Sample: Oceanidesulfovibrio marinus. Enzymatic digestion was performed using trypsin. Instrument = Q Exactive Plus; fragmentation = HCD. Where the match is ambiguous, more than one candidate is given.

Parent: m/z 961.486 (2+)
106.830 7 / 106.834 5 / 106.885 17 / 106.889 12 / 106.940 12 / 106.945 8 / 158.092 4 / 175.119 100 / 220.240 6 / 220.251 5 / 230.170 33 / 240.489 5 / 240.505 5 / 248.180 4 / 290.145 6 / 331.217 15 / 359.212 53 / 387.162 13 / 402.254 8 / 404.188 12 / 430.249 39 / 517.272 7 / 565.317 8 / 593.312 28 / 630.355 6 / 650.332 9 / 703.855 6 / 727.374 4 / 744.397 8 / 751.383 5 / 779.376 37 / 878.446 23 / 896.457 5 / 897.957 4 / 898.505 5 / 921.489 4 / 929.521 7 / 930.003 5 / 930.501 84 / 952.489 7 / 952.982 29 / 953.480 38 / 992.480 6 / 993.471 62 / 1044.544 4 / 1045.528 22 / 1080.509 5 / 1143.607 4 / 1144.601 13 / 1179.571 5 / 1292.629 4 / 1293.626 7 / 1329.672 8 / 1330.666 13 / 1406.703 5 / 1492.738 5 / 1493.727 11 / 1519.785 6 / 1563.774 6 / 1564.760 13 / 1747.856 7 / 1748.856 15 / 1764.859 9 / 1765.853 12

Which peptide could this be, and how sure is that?
(tmt)-EAYGEVNSVNLINDR
Probability correct: 0.90

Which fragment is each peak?
175.12: y1 | 290.15: y2 | 404.19: y3 | 517.27: y4 | 630.36: y5 | 744.40: y6 | 930.50: y8 | 1044.54: y9 | 1143.61: y10 | 1329.67: y12 | 1492.74: y13 | 1563.77: y14 | 359.21: b1 | 430.25: b2 | 593.31: b3 | 650.33: b4 | 779.38: b5 | 878.45: b6 | 992.48: b7 | 1292.63: b10 | 1747.86: b14 | 158.09: y1-NH3 | 387.16: y3-NH3 | 727.37: y6-NH3 | 331.22: a1 | 402.25: a2 | 565.32: a3 | 751.38: a5 | 952.49: prec-H2O^2 | 952.98: prec-NH3^2 | 230.17: whole tag | 953.48: prec-NH3^2 M+1 | 1330.67: y12 M+1

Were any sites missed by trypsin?
There are none.

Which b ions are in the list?
b1, b2, b3, b4, b5, b6, b7, b10 and b14.

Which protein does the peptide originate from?
RNA-binding protein (DQK91_13565, A0A6P1ZFQ6), residues 24 to 38.